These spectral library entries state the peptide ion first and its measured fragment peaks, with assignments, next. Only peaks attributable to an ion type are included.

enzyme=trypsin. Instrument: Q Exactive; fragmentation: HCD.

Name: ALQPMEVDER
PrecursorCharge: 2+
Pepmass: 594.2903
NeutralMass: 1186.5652
peaks:
  875.391: 100  # y7
  101.071: 77  # immonium Q
  86.097: 60  # immonium L/I
  157.133: 44  # a2
  304.161: 36  # y2
  185.128: 34  # b2
  84.045: 28  # immonium E-H2O
  175.119: 21  # y1
  493.223: 20  # y8-H2O^2
  313.187: 11  # b3
  518.256: 11  # y4
  419.186: 8  # y3
Reliability: almost certain